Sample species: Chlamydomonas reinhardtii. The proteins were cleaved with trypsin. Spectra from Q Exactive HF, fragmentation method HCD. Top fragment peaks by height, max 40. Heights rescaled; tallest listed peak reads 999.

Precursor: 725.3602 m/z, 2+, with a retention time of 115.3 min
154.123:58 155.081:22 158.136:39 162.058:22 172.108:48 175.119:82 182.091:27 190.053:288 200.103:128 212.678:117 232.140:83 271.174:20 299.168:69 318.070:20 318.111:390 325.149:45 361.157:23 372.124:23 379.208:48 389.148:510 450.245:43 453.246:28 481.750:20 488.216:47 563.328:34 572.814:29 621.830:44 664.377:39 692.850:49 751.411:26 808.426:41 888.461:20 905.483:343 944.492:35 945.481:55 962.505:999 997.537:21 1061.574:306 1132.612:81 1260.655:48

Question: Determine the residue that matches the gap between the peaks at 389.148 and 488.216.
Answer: That is a gap of 99.068, so it matches valine (V) (residue mass 99.068).

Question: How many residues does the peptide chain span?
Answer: Residue count: 14.

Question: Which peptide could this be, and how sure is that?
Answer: [Acetyl]-M[Oxidation]QAVGPGSTLAFGR
Certainty: confident
Alternative assignments: none

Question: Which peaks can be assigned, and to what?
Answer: y1 at 175.119 | y2 at 232.140 | y3 at 379.208 | y4 at 450.245 | y5 at 563.328 | y6 at 664.377 | y7 at 751.411 | y8 at 808.426 | y9 at 905.483 | y9^2 at 453.246 | y10 at 962.505 | y11 at 1061.574 | y12 at 1132.612 | b1 at 190.053 | b2 at 318.111 | b3 at 389.148 | b4 at 488.216 | y9-NH3 at 888.461 | y10-H2O at 944.492 | y10-NH3 at 945.481 | y13-H2O^2 at 621.830 | b3-CH4SO at 325.149 | b3-NH3 at 372.124 | a1 at 162.058 | a3 at 361.157 | int(GP) at 155.081 | int(QA-CO) at 172.108 | int(QA) at 200.103 | int(QAV) at 299.168